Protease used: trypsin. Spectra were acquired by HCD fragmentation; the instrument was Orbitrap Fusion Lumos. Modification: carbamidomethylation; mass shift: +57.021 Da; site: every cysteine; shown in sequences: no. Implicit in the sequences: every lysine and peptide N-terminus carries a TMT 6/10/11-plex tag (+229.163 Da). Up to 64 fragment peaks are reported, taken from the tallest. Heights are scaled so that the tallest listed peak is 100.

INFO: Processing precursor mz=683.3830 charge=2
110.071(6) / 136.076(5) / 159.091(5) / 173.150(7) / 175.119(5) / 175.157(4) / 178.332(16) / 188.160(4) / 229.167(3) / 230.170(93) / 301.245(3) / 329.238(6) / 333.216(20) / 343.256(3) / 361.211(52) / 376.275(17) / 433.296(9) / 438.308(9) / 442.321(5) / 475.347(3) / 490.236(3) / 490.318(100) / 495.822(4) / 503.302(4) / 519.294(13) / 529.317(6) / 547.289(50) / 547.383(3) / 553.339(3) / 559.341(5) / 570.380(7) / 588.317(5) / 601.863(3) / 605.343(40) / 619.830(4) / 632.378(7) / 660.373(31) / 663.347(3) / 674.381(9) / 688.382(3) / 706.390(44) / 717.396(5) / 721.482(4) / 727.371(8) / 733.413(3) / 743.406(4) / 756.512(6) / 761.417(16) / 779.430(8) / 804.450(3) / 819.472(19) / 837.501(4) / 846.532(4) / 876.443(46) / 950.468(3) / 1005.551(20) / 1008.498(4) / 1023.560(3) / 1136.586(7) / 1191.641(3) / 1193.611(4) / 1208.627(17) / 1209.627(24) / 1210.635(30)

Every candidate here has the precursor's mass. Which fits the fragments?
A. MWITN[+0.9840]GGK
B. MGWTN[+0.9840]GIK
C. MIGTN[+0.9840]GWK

A, i.e. MWITN[+0.9840]GGK. Number of matched b and y ions: 12 for A, 3 for B and 3 for C.

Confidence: firm, 99%
Ion assignments:
ion	m/z
y3	490.318
intact tag	230.170
b1	361.211
b2	547.289
b5	876.443
y5	706.390
y4	605.343
b3	660.373
y7	1005.551
a1	333.216
y6	819.472
y1	376.275
b4	761.417
a2	519.294
p-H2O++	674.381
y2	433.296
a3	632.378
immonium W	159.091
y4-NH3	588.317
b4-H2O	743.406
y5-H2O	688.382